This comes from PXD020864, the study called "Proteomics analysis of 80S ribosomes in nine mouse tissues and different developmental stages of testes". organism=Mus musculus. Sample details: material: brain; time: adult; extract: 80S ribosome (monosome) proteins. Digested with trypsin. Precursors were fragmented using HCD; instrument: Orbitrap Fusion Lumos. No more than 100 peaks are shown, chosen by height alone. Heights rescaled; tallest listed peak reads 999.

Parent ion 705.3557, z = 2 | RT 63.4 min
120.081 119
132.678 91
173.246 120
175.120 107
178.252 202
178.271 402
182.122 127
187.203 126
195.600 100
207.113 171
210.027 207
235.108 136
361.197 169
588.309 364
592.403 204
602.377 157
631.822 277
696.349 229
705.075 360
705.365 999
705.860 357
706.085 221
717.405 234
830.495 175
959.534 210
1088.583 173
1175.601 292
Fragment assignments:
m/z 175.120: y1
m/z 361.197: y2
m/z 602.377: y4
m/z 717.405: y5
m/z 830.495: y6
m/z 959.534: y7
m/z 1088.583: y8
m/z 1175.601: y9
m/z 588.309: y9++
m/z 631.822: y10++
m/z 235.108: b2
m/z 207.113: a2
m/z 696.349: precursor-H2O++
m/z 120.081: imm F
Top hit: FSSEELDKLWR
Reliability: 99%
Theoretical neutral mass: 1408.6987 Da; Error: -1.3 ppm; Intensity explained: 44%; Cleavages seen: 9 of 10; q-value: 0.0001; Species: Mus musculus; Measured neutral mass: 1408.697 Da